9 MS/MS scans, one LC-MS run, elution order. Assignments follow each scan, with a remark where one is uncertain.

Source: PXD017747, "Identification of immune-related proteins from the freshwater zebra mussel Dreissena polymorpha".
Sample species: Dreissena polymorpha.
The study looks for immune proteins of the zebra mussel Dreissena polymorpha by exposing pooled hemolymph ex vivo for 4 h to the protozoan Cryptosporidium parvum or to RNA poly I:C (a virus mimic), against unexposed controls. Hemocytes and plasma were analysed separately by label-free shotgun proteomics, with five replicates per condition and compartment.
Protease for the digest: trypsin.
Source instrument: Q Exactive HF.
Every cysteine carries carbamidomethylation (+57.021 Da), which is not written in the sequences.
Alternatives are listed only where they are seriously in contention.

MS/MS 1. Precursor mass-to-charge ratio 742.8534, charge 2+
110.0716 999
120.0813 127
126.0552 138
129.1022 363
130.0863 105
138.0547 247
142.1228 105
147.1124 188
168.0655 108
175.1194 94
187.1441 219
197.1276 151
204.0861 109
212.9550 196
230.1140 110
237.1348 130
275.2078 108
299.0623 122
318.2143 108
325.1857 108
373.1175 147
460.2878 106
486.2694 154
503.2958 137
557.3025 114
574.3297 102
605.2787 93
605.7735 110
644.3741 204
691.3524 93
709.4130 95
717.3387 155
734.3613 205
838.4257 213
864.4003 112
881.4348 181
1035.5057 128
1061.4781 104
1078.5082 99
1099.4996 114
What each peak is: 147.1124 -> y1; 318.2143 -> y2; 503.2958 -> y4; 574.3297 -> y5; 734.3613 -> y6; 881.4348 -> y7; 129.1022 -> y1-H2O; 130.0863 -> y1-NH3; 486.2694 -> y4-NH3; 557.3025 -> y5-NH3; 717.3387 -> y6-NH3; 864.4003 -> y7-NH3; 1078.5082 -> y9-CH4SO; 197.1276 -> b2-H2O; 325.1857 -> b3-H2O; 187.1441 -> a2; 120.0813 -> immonium F
Candidates, best first:
1. LTQNM(ox)FCAGQK(carb)K | moderate, 80%
2. anything else | very low, 20%

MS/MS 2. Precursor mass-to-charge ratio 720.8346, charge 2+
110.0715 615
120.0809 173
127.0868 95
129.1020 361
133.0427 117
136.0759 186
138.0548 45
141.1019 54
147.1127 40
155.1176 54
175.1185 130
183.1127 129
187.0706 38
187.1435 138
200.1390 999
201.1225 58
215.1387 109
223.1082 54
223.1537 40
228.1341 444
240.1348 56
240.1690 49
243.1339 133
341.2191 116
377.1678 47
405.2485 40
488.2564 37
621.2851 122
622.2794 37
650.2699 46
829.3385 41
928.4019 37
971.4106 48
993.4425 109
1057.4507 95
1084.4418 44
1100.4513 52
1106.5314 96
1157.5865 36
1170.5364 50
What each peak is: 147.1127 -> y1; 405.2485 -> y3; 971.4106 -> y7; 1100.4513 -> y8; 228.1341 -> b2; 341.2191 -> b3; 129.1020 -> y1-H2O; 200.1390 -> a2; 133.0427 -> immonium C(cam)
Candidates, best first:
1. NIIEVCCM(ox)K(carb)SK | moderate, 75%
2. anything else | very low, 25%

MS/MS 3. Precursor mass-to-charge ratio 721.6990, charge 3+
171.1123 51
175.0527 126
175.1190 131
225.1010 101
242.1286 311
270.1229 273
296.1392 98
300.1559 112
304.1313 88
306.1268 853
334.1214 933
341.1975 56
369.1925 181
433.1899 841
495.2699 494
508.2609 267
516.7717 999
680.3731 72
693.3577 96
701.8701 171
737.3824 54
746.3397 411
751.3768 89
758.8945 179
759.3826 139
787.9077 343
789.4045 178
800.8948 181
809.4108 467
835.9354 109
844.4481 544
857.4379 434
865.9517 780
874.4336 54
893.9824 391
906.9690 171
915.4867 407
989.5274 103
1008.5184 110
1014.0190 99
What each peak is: 175.1190 -> y1; 789.4045 -> y6; 516.7717 -> y8 2+; 701.8701 -> y12 2+; 809.4108 -> y14 2+; 865.9517 -> y15 2+; 915.4867 -> y16 2+; 1008.5184 -> y17 2+; 334.1214 -> b2; 433.1899 -> b3; 508.2609 -> y8-NH3 2+; 693.3577 -> y12-NH3 2+; 800.8948 -> y14-NH3 2+; 857.4379 -> y15-NH3 2+; 906.9690 -> y16-NH3 2+; 270.1229 -> b2-CH4SO; 369.1925 -> b3-CH4SO; 306.1268 -> a2
Candidates, best first:
1. M(ox)WVLTNGVVDSRPCVK(carb)SR | moderate, 75%
2. MW(ox)VLTNGVVDSRPCVK(carb)SR | very low, 5%
3. anything else | very low, 20%

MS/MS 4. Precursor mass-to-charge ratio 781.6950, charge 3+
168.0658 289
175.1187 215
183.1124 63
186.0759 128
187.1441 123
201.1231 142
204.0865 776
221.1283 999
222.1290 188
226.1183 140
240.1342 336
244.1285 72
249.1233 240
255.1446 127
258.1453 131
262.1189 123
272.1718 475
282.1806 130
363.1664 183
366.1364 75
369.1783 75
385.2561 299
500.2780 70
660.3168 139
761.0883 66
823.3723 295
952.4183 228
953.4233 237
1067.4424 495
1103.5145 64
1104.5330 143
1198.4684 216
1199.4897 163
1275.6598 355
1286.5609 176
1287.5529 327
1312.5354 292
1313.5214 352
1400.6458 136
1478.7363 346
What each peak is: 175.1187 -> y1; 226.1183 -> y3 2+; 823.3723 -> y7; 952.4183 -> y8; 1067.4424 -> y9; 1275.6598 -> b10; 953.4233 -> y8 isotope
Candidates, best first:
1. DFLMDRIRLDDEAADDEFR with an M+1 precursor | low, 50%
2. anything else | low, 50%

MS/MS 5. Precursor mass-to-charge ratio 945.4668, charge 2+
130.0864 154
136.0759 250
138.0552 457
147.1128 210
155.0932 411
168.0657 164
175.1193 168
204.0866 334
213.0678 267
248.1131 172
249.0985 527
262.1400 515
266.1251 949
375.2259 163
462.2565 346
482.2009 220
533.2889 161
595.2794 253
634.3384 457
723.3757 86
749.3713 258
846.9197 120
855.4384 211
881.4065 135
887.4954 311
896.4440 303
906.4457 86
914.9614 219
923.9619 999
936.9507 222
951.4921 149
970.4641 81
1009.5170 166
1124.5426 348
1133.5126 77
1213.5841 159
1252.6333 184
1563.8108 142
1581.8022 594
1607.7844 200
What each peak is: 147.1128 -> y1; 262.1400 -> y2; 375.2259 -> y3; 462.2565 -> y4; 533.2889 -> y5; 634.3384 -> y6; 749.3713 -> y7; 896.4440 -> y8; 1009.5170 -> y9; 1124.5426 -> y10; 266.1251 -> b2; 482.2009 -> b4; 595.2794 -> b5; 881.4065 -> b7; 130.0864 -> y1-NH3; 1607.7844 -> y14-NH3; 248.1131 -> b2-H2O; 249.0985 -> b2-NH3; 936.9507 -> p-NH3 2+
Candidates, best first:
1. HQSELK(carb)DIFDTASIDK | high, 90%

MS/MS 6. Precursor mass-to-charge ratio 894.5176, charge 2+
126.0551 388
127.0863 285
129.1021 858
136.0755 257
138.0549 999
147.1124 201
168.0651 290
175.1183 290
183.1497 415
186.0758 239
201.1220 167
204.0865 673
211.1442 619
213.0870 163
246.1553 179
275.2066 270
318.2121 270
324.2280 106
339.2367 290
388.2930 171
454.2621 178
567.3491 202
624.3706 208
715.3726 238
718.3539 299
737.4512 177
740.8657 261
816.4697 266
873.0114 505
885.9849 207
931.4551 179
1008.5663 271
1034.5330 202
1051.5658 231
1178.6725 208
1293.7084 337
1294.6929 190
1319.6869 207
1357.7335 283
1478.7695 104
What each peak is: 147.1124 -> y1; 318.2121 -> y2; 1051.5658 -> y9; 211.1442 -> b2; 324.2280 -> b3; 567.3491 -> b5; 624.3706 -> b6; 737.4512 -> b7; 1357.7335 -> b13; 129.1021 -> y1-H2O; 1319.6869 -> y12-NH3; 183.1497 -> a2; 339.2367 -> int. PLK; 454.2621 -> int. PLKD
Candidates, best first:
1. IPLKDGIASFTVDIK(carb)K | very low, 35%
2. IPLK(carb)DGIASFTVDIKK | very low, 35%
3. anything else | very low, 30%

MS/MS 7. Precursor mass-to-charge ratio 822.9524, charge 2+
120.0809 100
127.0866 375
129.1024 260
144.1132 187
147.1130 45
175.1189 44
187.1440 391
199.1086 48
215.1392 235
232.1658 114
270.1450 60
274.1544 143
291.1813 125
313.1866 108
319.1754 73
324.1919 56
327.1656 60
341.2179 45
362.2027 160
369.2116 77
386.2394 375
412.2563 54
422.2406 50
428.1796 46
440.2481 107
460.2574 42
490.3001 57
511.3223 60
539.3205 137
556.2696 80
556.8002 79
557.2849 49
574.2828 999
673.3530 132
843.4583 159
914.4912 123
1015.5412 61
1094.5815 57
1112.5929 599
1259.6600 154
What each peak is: 147.1130 -> y1; 362.2027 -> y3; 574.2828 -> y5; 673.3530 -> y6; 843.4583 -> y8; 914.4912 -> y9; 1015.5412 -> y10; 1112.5929 -> y11; 556.8002 -> y11 2+; 1259.6600 -> y12; 215.1392 -> b2; 386.2394 -> b3; 129.1024 -> y1-H2O; 556.2696 -> y5-H2O; 1094.5815 -> y11-H2O; 369.2116 -> b3-NH3; 187.1440 -> a2; 199.1086 -> int. PT; 270.1450 -> int. PTA; 291.1813 -> int. K(carb)F-CO; 319.1754 -> int. K(carb)F; 327.1656 -> int. PTAG; 341.2179 -> int. AGLV; 428.1796 -> int. PDSQ; 440.2481 -> int. PTAGL; 539.3205 -> int. PTAGLV; 120.0809 -> immonium F
Candidates, best first:
1. TIK(carb)FPTAGLVPDSQK | high, 90%

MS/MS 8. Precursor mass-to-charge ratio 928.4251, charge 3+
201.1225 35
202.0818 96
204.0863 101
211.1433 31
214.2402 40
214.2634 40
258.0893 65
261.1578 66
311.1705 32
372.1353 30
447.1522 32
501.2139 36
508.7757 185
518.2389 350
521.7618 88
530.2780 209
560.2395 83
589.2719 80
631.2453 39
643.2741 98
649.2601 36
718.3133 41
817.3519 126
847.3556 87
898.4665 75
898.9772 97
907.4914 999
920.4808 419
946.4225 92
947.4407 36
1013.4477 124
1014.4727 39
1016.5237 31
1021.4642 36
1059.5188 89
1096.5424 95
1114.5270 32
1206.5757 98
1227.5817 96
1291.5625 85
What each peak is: 261.1578 -> y2; 518.2389 -> y4; 589.2719 -> y5; 718.3133 -> y6; 847.3556 -> y7; 946.4225 -> y8; 1059.5188 -> y9; 1206.5757 -> y10; 649.2601 -> b7; 817.3519 -> b9; 1114.5270 -> b12; 501.2139 -> y4-NH3; 631.2453 -> b7-H2O; 372.1353 -> int. PCN; 560.2395 -> int. PVTM(ox)D
Candidates, best first:
1. YGAGGDQPAPVTM(ox)DTVFIVEEAPCNK with an M+1 precursor | high, 90%

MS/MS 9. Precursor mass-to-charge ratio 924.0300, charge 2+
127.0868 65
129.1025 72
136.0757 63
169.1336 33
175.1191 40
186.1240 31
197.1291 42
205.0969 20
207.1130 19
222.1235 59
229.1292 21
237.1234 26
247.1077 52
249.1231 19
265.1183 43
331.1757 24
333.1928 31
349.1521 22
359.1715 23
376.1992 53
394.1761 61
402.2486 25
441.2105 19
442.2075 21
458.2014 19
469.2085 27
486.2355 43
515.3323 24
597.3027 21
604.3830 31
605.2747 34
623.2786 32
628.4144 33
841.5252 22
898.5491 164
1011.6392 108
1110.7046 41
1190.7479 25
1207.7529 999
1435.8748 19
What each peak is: 175.1191 -> y1; 402.2486 -> y3; 515.3323 -> y4; 628.4144 -> y5; 841.5252 -> y7; 898.5491 -> y8; 1011.6392 -> y9; 1110.7046 -> y10; 1207.7529 -> y11; 604.3830 -> y11 2+; 1435.8748 -> y13; 265.1183 -> b2; 469.2085 -> b4; 247.1077 -> b2-H2O; 394.1761 -> b3-H2O; 623.2786 -> b5-NH3; 237.1234 -> a2; 441.2105 -> a4; 169.1336 -> int. PV-CO; 197.1291 -> int. PV; 205.0969 -> int. FG; 229.1292 -> int. GK(carb); 249.1231 -> int. TF; 376.1992 -> int. FGK(carb); 136.0757 -> immonium Y
Candidates, best first:
1. YTFGK(carb)PVIGNVLLQVR | high, 90%